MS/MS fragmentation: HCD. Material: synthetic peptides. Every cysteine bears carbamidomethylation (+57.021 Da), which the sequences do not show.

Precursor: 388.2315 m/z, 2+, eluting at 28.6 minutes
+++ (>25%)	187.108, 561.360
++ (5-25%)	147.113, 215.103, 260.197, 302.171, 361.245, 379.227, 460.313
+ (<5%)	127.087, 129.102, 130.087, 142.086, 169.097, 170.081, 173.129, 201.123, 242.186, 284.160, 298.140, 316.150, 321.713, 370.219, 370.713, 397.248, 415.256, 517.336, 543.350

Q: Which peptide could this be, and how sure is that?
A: DVTVTLK - high, 99%

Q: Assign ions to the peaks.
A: 187.108 = a2 | 561.360 = y5 | 361.245 = y3 | 215.103 = b2 | 460.313 = y4 | 302.171 = int. TVT | 260.197 = y2 | 147.113 = y1 | 379.227 = parent-H2O²⁺ | 284.160 = int. TVT-H2O | 201.123 = int. VT | 129.102 = y1-H2O | 173.129 = int. VT-CO | 543.350 = y5-H2O | 130.087 = y1-NH3 | 298.140 = b3-H2O | 316.150 = b3 | 415.256 = int. TVTL | 321.713 = y6-H2O²⁺ | 242.186 = y2-H2O

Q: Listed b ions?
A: b2 and b3.

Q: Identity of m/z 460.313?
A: The peak at m/z 460.313 comes from y4, that is, the last 4 residues (VTLK), charge 1+.

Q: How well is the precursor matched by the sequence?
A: Referenced to the computed m/z of 388.2316, the error is -0.4 ppm.